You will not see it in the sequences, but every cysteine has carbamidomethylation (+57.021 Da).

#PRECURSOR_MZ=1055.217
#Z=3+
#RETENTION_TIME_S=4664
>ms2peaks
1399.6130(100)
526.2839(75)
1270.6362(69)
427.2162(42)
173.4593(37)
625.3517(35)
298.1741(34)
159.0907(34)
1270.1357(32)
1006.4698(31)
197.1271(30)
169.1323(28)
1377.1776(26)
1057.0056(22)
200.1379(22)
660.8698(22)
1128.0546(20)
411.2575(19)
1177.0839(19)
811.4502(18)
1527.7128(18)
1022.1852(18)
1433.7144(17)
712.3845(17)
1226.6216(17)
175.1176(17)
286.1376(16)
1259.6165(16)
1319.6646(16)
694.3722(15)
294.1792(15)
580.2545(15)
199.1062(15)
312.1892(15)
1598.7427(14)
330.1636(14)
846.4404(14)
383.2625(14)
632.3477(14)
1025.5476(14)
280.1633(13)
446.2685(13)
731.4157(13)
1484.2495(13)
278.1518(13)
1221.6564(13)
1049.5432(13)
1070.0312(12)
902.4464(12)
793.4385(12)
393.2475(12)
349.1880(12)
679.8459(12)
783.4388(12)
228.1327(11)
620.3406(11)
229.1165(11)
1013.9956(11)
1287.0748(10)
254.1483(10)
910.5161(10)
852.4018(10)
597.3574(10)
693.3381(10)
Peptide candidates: {"VPTLDVSVVDLTVNLAKP[+15.9949]ATYDE[+14.0157]ICAAMK": "about even"}
Neutral mass: 3162.629 Da
Identified fragments: 169.1323 is a2 | 197.1271 is b2 | 199.1062 is internal-PT | 200.1379 is internal-AK | 228.1327 is internal-NL | 229.1165 is internal-LD | 278.1518 is y2 | 280.1633 is b3-H2O | 286.1376 is internal-P[+15.9949]AT | 294.1792 is internal-PTL-H2O | 298.1741 is b3 | 312.1892 is internal-PTL | 330.1636 is internal-TLD | 349.1880 is y3 | 383.2625 is a4 | 393.2475 is b4-H2O | 411.2575 is b4 | 427.2162 is internal-PTLD | 526.2839 is b5 | 580.2545 is y5 | 597.3574 is a6 | 625.3517 is b6 | 693.3381 is y6 | 694.3722 is b7-H2O | 712.3845 is b7 | 793.4385 is b8-H2O | 811.4502 is b8 | 910.5161 is b9 | 1022.1852 is y28^3+ | 1025.5476 is b10 | 1070.0312 is y19^2+ | 1177.0839 is y21^2+ | 1221.6564 is b12-H2O | 1226.6216 is y22^2+ | 1270.1357 is y23^2+ | 1270.6362 is y23^2+ isotope | 1319.6646 is y24^2+ | 1377.1776 is y25^2+ | 1399.6130 is y12 | 1433.7144 is y26^2+ | 1484.2495 is y27^2+ | 1527.7128 is y13 | 1598.7427 is y14

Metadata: The peptides come from proteins digested with trypsin. Acquisition details: instrument Orbitrap Fusion, fragmentation HCD.